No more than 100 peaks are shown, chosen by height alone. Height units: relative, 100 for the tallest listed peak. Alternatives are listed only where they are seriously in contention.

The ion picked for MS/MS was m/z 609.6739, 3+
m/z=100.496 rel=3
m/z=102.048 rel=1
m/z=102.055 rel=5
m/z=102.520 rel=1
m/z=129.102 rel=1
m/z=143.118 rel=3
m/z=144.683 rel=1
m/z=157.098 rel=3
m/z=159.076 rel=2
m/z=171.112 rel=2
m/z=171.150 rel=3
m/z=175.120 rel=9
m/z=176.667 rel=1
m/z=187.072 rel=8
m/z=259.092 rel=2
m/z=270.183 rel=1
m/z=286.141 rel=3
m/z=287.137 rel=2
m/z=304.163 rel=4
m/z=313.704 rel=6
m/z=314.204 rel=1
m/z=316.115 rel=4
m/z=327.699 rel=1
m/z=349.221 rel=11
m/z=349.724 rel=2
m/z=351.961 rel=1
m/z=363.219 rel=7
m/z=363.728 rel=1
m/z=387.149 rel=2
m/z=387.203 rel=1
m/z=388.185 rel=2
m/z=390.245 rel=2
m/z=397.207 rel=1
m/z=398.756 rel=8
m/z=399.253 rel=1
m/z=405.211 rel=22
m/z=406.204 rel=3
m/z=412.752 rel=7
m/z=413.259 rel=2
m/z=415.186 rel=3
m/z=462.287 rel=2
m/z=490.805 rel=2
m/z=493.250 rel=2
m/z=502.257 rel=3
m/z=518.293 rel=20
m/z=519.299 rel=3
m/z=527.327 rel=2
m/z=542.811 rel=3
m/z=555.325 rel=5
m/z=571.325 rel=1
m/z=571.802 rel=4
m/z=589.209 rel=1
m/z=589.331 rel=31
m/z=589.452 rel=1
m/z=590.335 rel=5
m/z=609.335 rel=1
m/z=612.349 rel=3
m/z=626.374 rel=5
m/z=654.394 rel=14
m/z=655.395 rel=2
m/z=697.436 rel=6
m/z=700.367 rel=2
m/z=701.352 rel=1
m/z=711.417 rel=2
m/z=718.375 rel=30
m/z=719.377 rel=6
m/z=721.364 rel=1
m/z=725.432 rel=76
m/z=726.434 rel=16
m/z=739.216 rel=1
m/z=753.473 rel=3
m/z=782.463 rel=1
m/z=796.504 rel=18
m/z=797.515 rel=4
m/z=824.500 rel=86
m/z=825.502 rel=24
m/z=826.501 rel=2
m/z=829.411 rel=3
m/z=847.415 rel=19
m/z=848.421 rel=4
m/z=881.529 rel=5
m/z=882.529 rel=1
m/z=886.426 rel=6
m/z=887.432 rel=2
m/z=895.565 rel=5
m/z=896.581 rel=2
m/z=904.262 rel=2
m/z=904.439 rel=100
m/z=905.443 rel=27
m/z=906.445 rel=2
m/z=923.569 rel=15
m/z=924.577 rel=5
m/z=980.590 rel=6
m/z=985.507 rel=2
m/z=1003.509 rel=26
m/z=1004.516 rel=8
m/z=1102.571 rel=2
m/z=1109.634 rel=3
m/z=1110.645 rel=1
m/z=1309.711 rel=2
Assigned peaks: 175.120 y1 +R, 304.163 y2 +E, 405.211 y3 +T, 518.293 y4 +L, 589.331 y5 +A, 718.375 y6 +E, 847.415 y7 +E, 904.439 y8 +G, 1003.509 y9 +V, 502.257 y9^2, 1102.571 y10 +V, 171.112 b2 +GL, 555.325 b5 +RDL, 654.394 b6 +V, 327.699 b6^2, 725.432 b7 +A, 363.219 b7^2, 824.500 b8 +V, 412.752 b8^2, 923.569 b9 +V, 462.287 b9^2, 980.590 b10 +G, 490.805 b10^2, 1109.634 b11 +E, 1309.711 b13 +EA, 287.137 y2-NH3, 387.203 y3-H2O, 388.185 y3-NH3, 571.325 y5-H2O, 700.367 y6-H2O, 701.352 y6-NH3, 829.411 y7-H2O, 886.426 y8-H2O, 985.507 y9-H2O, 493.250 y9-H2O^2, 143.118 a2, 527.327 a5, 697.436 a7, 796.504 a8, 129.102 internal VG-CO, 157.098 internal VG, 159.076 internal GE-CO, 187.072 internal GE, 259.092 internal EE, 270.183 internal VAV, 286.141 internal VGE, 316.115 internal GEE, 387.149 internal GEEA, 415.186 internal VGEE, 102.055 immonium E, 519.299 y4 iso1, 590.335 y5 iso1, 655.395 b6 iso1, 719.377 y6 iso1, 726.434 b7 iso1, 797.515 a8 iso1, 825.502 b8 iso1, 826.501 b8 iso2, 848.421 y7 iso1, 887.432 y8-H2O iso1, 905.443 y8 iso1, 906.445 y8 iso2, 924.577 b9 iso1, 1004.516 y9 iso1, 1110.645 b11 iso1
Shortlist:
#1 GLRDLVAVVGEEALTER: 99%
Mods: none
Precursor error: +5.5 ppm
Explained intensity: 88%
Backbone bonds with an ion: 13 of 16
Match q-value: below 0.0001
Protein's organism: Methanococcus maripaludis
Neutral mass: 1826.000 Da

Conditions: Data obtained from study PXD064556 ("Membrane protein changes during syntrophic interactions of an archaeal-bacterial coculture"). The study's record names Nitratidesulfovibrio vulgaris str. Hildenborough and Methanococcus maripaludis S2. Conditions of this sample: treatment: monoculture; material: whole cells; medium: CCMA medium, anaerobic, 37 °C; time: stationary phase. The digest was prepared with trypsin. MS2 spectra: HCD, acquired on Orbitrap Exploris 480.